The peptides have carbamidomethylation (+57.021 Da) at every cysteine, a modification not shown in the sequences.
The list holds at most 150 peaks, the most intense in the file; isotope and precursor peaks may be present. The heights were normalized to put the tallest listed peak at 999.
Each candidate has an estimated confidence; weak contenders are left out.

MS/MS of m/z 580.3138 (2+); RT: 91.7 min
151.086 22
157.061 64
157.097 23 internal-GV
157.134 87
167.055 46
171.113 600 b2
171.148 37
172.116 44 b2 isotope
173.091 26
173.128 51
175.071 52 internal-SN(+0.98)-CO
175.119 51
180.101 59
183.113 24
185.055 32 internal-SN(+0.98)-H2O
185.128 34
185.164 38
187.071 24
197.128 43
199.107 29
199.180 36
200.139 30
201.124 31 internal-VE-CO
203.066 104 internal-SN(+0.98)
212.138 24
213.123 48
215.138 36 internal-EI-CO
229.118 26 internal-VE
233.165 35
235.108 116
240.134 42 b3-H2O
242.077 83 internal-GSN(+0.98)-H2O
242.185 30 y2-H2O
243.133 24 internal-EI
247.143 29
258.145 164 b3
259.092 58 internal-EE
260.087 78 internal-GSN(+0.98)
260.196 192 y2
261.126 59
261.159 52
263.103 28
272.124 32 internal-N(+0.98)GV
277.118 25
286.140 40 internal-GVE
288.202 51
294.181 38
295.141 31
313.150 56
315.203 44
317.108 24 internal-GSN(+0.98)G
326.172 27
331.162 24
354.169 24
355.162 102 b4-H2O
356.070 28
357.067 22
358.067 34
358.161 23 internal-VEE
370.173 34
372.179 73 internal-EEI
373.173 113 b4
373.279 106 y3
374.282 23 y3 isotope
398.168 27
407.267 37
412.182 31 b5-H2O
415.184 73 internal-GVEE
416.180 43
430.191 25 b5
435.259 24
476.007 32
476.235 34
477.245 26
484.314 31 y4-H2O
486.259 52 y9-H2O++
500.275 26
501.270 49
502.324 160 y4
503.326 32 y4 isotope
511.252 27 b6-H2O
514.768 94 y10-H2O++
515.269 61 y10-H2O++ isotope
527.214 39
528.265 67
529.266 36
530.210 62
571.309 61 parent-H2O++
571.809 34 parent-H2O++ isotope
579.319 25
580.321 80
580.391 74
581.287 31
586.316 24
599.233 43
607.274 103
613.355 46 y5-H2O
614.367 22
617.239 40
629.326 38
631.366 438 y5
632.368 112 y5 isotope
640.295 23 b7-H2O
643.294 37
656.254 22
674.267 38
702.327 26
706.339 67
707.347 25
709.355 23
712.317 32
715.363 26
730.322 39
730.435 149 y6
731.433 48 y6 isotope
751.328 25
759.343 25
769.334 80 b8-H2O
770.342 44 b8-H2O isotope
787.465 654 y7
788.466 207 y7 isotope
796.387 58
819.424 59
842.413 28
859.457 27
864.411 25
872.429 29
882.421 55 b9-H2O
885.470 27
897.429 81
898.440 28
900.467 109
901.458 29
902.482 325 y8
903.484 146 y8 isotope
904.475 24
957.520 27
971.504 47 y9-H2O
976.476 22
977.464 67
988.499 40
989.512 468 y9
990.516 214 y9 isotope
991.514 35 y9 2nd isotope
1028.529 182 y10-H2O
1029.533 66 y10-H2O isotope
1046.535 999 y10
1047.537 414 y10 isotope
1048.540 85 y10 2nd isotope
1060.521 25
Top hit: LGSN(+0.98)GVEEIIK
Probability: 0.99
PTMs: deamidation on N4 | Theoretical neutral mass: 1158.6132 Da | Precursor mass error: -0.1 ppm | Bonds covered: 9 of 10 | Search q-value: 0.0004 | Source protein: Malate dehydrogenase 1 (mdh1, O67655) | Location: 289-299 | Organism: Aquifex aeolicus | Order not shown by the fragments: I10-K11

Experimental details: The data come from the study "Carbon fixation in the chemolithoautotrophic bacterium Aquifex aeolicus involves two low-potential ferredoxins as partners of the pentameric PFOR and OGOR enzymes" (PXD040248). Material from Aquifex aeolicus was analysed. Sample details: strain: VF5; material: cells; medium: SME mineral medium with thiosulfate under H2/CO2; time: late exponential phase; extract: total protein extract (5% SDS), S-Trap digestion. Proteolytic enzyme: trypsin. Peptides were fragmented with HCD and the spectra were recorded on Q Exactive.